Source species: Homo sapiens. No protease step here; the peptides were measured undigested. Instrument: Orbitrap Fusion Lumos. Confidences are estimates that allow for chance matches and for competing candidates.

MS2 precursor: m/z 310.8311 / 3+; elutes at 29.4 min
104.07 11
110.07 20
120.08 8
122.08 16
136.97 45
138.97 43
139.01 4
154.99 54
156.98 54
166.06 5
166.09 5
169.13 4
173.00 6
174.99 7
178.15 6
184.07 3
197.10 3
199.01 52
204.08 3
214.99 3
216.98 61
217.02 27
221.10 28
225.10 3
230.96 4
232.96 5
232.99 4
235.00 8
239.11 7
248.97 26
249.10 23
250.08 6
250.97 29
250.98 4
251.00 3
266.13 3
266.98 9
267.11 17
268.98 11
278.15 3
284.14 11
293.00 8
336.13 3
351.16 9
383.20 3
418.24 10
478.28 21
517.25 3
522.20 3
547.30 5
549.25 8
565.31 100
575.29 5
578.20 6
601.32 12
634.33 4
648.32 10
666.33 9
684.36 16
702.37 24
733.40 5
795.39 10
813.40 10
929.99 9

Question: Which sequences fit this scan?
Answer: VEHSGRVF
Confidence in the match: 99%
Other possibilities: none close

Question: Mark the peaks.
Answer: 110.07 -> imm(H), 120.08 -> imm(F), 166.09 -> y1+, 383.20 -> b7++, 478.28 -> y4+, 547.30 -> y5-H2O+, 565.31 -> y5+, 648.32 -> b6-H2O+, 666.33 -> b6+, 684.36 -> y6-H2O+, 702.37 -> y6+, 813.40 -> y7-H2O+

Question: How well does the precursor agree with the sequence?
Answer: m/z (calc) = 310.8312; error = -0.5 ppm.

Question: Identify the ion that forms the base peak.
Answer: What appears at m/z 565.31 is y5+, namely the last 5 residues (SGRVF), charge 1+.